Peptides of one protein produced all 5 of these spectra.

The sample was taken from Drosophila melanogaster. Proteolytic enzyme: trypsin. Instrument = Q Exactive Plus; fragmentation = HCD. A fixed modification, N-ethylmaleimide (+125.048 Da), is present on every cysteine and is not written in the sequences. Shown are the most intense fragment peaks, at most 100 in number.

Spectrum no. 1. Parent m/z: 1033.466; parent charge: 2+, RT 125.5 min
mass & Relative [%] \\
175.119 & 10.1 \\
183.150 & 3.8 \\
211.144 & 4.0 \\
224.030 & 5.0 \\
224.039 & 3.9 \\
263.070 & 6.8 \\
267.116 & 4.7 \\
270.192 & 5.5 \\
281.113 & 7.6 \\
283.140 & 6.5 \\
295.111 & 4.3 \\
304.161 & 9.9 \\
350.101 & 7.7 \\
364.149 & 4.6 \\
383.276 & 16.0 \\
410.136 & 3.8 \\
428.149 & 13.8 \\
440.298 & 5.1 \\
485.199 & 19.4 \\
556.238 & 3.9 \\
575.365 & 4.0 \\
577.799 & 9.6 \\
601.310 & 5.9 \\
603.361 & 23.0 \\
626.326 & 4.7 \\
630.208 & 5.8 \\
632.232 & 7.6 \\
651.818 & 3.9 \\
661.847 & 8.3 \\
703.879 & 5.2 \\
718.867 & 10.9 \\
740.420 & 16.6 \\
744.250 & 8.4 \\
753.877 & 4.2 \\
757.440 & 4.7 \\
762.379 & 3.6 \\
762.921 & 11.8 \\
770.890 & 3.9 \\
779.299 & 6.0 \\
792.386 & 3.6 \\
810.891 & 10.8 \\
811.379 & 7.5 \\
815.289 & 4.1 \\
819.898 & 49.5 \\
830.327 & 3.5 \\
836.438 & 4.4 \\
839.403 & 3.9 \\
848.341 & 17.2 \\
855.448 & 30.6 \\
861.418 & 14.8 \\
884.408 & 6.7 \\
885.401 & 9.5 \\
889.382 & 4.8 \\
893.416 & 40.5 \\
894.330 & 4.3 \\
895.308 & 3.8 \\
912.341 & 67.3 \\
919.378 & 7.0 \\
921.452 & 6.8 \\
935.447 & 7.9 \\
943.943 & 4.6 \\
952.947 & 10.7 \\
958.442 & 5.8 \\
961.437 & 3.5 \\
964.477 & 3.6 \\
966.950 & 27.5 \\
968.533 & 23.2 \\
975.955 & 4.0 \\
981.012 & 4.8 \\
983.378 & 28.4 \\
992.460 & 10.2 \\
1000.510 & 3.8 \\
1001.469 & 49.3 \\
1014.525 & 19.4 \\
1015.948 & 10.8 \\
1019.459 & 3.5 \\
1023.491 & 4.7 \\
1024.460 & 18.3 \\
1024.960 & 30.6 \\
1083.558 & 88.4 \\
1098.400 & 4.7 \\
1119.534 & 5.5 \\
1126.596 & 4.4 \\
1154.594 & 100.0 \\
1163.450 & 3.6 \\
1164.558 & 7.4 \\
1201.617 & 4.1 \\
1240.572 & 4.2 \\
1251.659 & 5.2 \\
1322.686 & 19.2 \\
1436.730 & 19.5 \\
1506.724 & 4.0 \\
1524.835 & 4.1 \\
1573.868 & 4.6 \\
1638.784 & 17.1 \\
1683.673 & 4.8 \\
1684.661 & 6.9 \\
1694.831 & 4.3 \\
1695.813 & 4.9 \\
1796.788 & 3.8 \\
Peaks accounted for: 281.113 = y2, 428.149 = y3, 630.208 = y5, 744.250 = y6, 815.289 = y7, 912.341 = y8, 983.378 = y9, 1098.400 = y10, 1683.673 = y15, 270.192 = b2, 383.276 = b3, 440.298 = b4, 603.361 = b5, 740.420 = b6, 855.448 = b7, 968.533 = b8, 1083.558 = b9, 1154.594 = b10, 577.799 = b10++, 1251.659 = b11, 626.326 = b11++, 1322.686 = b12, 661.847 = b12++, 1436.730 = b13, 718.867 = b13++, 762.379 = b14++, 1638.784 = b15, 819.898 = b15++, 893.416 = b16++, 966.950 = b17++, 364.149 = y3-CH4SO, 410.136 = y3-H2O, 848.341 = y8-CH4SO, 894.330 = y8-H2O, 895.308 = y8-NH3, 919.378 = y9-CH4SO, 1506.724 = b14-NH3, 753.877 = b14-NH3++, 810.891 = b15-H2O++, 811.379 = b15-NH3++, 884.408 = b16-H2O++, 958.442 = b17-NH3++, 575.365 = a5, 1126.596 = a10, 1001.469 = prec-CH4SO++, 1024.460 = prec-H2O++, 1024.960 = prec-NH3++, 263.070 = int(DM[+15.9949]), 267.116 = int(M[+15.9949]F-CO), 283.140 = int(PAN), 295.111 = int(M[+15.9949]F), 350.101 = int(SDM[+15.9949]), 485.199 = int(PANSD), 632.232 = int(PANSDM[+15.9949])
Rank 1: RLIGYHDLDAPANSDM[+15.9949]FD
Confidence: 99%
Other contenders: none found

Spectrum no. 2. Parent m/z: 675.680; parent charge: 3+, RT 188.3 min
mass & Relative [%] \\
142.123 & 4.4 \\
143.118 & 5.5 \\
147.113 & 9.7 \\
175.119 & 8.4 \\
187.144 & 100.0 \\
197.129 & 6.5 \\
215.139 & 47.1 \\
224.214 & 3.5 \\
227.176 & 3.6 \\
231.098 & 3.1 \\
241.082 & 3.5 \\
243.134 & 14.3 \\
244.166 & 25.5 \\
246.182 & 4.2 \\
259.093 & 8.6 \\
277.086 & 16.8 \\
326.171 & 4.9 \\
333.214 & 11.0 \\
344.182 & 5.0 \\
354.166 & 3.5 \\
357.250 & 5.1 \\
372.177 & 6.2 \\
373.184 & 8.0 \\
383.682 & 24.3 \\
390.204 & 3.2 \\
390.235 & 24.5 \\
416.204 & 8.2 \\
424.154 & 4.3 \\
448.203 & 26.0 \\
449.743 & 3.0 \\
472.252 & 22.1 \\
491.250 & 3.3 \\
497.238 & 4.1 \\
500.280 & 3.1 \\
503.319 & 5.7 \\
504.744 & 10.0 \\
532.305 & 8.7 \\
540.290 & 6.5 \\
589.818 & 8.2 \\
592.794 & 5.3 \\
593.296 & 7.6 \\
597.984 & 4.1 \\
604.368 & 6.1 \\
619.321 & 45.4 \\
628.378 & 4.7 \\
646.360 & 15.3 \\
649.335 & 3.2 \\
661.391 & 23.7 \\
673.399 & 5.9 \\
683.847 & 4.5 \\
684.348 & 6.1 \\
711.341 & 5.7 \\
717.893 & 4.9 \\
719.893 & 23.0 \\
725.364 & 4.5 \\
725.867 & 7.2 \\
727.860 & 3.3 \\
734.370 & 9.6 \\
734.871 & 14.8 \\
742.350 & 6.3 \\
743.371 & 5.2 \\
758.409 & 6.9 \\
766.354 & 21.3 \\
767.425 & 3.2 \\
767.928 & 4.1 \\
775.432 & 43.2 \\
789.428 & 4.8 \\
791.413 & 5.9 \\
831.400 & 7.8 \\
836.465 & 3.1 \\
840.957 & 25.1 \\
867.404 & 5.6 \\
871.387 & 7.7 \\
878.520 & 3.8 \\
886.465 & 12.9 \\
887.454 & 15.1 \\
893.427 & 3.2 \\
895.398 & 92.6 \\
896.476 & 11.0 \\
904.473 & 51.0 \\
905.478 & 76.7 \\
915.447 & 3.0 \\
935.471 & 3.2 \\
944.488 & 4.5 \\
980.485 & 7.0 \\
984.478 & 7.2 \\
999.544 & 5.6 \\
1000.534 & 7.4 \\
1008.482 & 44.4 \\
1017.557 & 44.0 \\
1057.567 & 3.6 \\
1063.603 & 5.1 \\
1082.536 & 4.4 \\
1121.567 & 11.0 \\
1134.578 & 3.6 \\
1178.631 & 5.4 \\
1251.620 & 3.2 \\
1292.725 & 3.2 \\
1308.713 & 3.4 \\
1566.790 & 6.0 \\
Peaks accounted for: 147.113 = y1, 246.182 = y2, 333.214 = y3, 390.235 = y4, 503.319 = y5, 604.368 = y6, 661.391 = y7, 775.432 = y8, 904.473 = y9, 1017.557 = y10, 373.184 = b3, 472.252 = b4, 619.321 = b5, 766.354 = b6, 383.682 = b6++, 895.398 = b7, 448.203 = b7++, 1008.482 = b8, 504.744 = b8++, 1121.567 = b9, 711.341 = b12++, 758.409 = y8-NH3, 886.465 = y9-H2O, 887.454 = y9-NH3, 999.544 = y10-H2O, 1000.534 = y10-NH3, 500.280 = y10-H2O++, 831.400 = b7-CH4SO, 944.488 = b8-CH4SO, 1057.567 = b9-CH4SO, 867.404 = a7, 980.485 = a8, 227.176 = int(LL), 243.134 = int(EL), 277.086 = int(M[+15.9949]E), 424.154 = int(FM[+15.9949]E)
Rank 1: RTDVFM[+15.9949]ELLENGTIGSVK
Confidence: 99%
Other contenders: none found
Probably mixed in: TLEELFLDANHIRDLPK (3+, m/z 675.37): 215.139 = b2, 244.166 = y2, 344.182 = b3, 357.250 = y3, 628.378 = y5, 878.520 = y7, 1063.603 = y9, 1178.631 = y10

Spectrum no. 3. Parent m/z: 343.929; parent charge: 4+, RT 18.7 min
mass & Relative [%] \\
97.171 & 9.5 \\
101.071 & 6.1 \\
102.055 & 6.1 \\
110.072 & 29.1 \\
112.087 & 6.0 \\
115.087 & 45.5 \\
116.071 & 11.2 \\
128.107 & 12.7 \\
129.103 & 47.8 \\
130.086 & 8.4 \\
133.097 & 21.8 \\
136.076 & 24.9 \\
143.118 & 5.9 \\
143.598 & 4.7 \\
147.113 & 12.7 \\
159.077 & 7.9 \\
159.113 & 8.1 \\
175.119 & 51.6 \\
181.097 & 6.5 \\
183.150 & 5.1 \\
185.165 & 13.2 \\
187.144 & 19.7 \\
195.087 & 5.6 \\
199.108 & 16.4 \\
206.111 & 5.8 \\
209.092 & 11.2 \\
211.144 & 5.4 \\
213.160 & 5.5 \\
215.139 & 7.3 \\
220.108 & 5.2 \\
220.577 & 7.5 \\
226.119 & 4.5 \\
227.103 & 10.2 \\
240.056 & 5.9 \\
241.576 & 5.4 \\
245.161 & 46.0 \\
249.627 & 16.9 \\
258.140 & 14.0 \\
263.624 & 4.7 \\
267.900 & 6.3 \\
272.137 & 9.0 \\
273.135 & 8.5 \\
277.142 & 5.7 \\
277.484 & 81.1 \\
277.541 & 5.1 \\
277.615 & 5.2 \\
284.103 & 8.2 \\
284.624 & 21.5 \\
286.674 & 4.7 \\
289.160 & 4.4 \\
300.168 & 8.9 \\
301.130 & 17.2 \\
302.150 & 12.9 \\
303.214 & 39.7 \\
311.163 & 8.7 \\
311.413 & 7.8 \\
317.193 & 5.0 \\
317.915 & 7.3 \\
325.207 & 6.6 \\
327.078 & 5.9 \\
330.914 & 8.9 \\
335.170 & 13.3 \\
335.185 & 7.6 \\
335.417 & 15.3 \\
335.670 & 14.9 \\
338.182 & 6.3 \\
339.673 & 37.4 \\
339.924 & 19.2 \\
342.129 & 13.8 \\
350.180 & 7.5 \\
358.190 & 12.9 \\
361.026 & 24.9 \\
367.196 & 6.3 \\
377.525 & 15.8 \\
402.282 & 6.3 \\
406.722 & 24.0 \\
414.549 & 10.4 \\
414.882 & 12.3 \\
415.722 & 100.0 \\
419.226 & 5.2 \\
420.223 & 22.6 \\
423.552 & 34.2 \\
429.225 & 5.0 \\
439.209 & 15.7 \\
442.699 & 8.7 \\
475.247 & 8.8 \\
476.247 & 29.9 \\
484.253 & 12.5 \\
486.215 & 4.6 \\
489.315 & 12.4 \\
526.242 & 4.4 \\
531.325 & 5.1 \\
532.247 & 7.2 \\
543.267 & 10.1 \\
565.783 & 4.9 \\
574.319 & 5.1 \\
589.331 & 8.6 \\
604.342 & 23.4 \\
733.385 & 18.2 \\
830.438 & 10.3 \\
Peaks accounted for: 175.119 = y1, 303.214 = y2, 402.282 = y3, 489.315 = y4, 245.161 = y4++, 604.342 = y5, 733.385 = y6, 367.196 = y6++, 830.438 = y7, 415.722 = y7++, 277.484 = y7+++, 484.253 = y8++, 565.783 = y9++, 377.525 = y9+++, 420.223 = y10+++, 543.267 = b4, 272.137 = b4++, 442.699 = b7++, 486.215 = b8++, 143.598 = y2-NH3++, 358.190 = y6-H2O++, 475.247 = y8-H2O++, 226.119 = b2-NH3, 526.242 = b4-NH3, 263.624 = b4-NH3++, 339.673 = prec-NH3++++, 199.108 = int(PE-CO), 209.092 = int(PE-H2O), 227.103 = int(PE), 273.135 = int(YH-CO), 301.130 = int(YH), 342.129 = int(PED), 429.225 = int(KYH), 102.055 = Imm-E, 110.072 = Imm-H, 112.087 = Imm-R-NH3, 136.076 = Imm-Y, 339.924 = prec-NH3++++ M+1
Rank 1: NKYHPEDSVKR
Confidence: 99%
Other contenders: none found

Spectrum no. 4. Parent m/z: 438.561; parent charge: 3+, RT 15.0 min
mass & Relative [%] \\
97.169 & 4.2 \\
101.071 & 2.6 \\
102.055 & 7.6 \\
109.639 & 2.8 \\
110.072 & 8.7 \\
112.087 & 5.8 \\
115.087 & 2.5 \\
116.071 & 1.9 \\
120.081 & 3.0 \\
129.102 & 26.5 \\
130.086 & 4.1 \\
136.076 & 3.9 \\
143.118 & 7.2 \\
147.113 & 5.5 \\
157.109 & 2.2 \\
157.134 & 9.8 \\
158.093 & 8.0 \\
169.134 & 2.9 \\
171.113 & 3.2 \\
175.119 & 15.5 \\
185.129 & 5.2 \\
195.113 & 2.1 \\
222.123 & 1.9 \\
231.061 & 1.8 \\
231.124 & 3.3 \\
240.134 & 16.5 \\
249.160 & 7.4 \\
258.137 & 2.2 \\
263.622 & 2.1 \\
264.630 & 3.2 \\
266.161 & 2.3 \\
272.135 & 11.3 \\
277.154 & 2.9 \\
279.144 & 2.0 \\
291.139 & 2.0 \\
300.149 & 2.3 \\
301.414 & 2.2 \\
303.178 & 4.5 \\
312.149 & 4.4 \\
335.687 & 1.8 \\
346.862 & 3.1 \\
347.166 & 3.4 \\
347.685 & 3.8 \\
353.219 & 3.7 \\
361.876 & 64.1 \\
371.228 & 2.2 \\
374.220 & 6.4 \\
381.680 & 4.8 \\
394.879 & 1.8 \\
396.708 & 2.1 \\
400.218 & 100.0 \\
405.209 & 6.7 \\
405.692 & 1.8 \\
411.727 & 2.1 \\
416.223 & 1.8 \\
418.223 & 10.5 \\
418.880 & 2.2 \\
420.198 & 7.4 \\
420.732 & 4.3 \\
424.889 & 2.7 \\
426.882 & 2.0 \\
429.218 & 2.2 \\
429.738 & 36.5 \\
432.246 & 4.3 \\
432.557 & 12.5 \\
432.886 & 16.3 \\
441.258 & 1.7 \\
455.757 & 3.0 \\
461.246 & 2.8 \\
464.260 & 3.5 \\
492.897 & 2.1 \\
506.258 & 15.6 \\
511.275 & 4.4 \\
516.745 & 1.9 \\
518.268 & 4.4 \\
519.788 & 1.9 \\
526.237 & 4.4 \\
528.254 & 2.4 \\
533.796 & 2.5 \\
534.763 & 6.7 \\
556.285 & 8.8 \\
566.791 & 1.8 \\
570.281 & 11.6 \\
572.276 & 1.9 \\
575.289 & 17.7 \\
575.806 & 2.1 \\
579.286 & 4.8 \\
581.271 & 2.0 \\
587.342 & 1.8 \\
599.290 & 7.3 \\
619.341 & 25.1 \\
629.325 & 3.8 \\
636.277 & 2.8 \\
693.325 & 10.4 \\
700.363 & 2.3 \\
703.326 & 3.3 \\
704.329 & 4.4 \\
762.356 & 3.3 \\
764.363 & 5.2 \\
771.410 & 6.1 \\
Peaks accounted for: 175.119 = y1, 303.178 = y3, 461.246 = y5, 231.124 = y5++, 518.268 = y6, 575.289 = y7, 771.410 = y9, 464.260 = y10++, 361.876 = y11+++, 400.218 = y12+++, 231.061 = b2, 272.135 = b4++, 534.763 = b11++, 570.281 = b12++, 157.109 = y1-H2O, 158.093 = y1-NH3, 222.123 = y5-H2O++, 279.144 = y7-H2O++, 533.796 = y11-NH3++, 526.237 = b4-NH3, 263.622 = b4-NH3++, 312.149 = b5-NH3++, 432.557 = prec-H2O+++, 432.886 = prec-NH3+++, 112.087 = Imm-R-NH3
Rank 1: DDRRPVGGSAGAR
Confidence: 99%
Other contenders: none found

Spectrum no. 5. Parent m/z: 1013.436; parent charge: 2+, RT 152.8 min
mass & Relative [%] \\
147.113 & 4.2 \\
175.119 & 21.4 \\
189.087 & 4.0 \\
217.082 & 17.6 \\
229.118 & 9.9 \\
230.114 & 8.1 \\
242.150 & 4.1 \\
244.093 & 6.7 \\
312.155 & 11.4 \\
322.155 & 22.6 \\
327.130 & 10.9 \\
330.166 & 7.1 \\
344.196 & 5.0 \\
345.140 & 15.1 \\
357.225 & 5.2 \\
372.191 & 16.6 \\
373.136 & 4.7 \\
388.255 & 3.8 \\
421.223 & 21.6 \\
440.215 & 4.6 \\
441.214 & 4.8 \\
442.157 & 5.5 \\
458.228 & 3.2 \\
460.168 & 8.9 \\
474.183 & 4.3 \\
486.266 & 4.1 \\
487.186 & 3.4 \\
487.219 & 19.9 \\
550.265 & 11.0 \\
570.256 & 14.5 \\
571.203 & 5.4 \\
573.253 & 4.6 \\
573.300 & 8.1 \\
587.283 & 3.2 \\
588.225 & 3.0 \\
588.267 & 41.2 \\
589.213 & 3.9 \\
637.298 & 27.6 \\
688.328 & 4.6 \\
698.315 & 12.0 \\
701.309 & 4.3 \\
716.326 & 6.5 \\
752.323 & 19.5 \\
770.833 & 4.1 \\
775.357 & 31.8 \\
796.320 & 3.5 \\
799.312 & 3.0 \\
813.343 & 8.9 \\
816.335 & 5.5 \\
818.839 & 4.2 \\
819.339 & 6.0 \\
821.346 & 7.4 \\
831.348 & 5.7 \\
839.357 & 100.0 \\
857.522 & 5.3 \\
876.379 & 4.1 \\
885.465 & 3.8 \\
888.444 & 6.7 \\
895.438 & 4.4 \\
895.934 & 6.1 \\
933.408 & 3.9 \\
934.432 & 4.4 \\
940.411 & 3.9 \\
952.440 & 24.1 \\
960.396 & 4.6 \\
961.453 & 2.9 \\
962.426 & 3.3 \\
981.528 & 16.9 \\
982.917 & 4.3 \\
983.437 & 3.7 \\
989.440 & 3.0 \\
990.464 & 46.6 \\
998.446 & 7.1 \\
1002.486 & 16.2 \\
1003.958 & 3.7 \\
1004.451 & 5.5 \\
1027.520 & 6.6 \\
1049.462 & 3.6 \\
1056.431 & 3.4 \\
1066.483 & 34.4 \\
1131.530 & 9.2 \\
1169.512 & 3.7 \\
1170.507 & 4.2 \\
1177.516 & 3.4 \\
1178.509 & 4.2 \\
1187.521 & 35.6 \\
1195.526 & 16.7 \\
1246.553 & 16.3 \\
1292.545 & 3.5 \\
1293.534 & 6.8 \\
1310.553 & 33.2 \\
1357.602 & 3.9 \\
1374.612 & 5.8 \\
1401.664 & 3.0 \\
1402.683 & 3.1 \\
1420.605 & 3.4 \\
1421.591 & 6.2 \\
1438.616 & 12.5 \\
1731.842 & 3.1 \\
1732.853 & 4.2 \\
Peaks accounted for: 175.119 = y1, 322.155 = y2, 421.223 = y3, 550.265 = y4, 637.298 = y5, 752.323 = y6, 839.357 = y7, 952.440 = y8, 1066.483 = y9, 1195.526 = y10, 1310.553 = y11, 1438.616 = y12, 372.191 = b3, 487.219 = b4, 588.267 = b5, 716.326 = b6, 831.348 = b7, 960.396 = b8, 1187.521 = b10, 357.225 = y3-CH4SO, 486.266 = y4-CH4SO, 573.300 = y5-CH4SO, 775.357 = y7-CH4SO, 821.346 = y7-H2O, 888.444 = y8-CH4SO, 934.432 = y8-H2O, 1002.486 = y9-CH4SO, 1049.462 = y9-NH3, 1131.530 = y10-CH4SO, 1177.516 = y10-H2O, 1178.509 = y10-NH3, 1246.553 = y11-CH4SO, 1292.545 = y11-H2O, 1293.534 = y11-NH3, 1374.612 = y12-CH4SO, 1420.605 = y12-H2O, 1421.591 = y12-NH3, 818.839 = y14-H2O++, 819.339 = y14-NH3++, 570.256 = b5-H2O, 698.315 = b6-H2O, 813.343 = b7-H2O, 1056.431 = b9-H2O, 1169.512 = b10-H2O, 344.196 = a3, 688.328 = a6, 189.087 = int(DT-CO), 217.082 = int(DT), 229.118 = int(LD), 230.114 = int(TQ), 244.093 = int(QD), 312.155 = int(LDT-H2O), 327.130 = int(DTQ-H2O), 330.166 = int(LDT), 345.140 = int(DTQ), 373.136 = int(QDE), 458.228 = int(LDTQ), 460.168 = int(DTQD), 474.183 = int(TQDE), 1170.507 = b10-H2O M+1
Rank 1: [-17.0265]-QFLDTQDENISDSEVM[+15.9949]R
Confidence: 99%
Other contenders: none found

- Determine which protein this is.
  Serrate RNA effector molecule homolog (Ars2, Q9V9K7).

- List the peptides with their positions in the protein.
  DDRRPVGGSAGAR (29-41), QFLDTQDENISDSEVMR (160-176), NKYHPEDSVKR (205-215), RTDVFMELLENGTIGSVK (226-243), RLIGYHDLDAPANSDMFD (926-943).

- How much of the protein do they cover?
  Of 943 residues, they cover 77 (8%).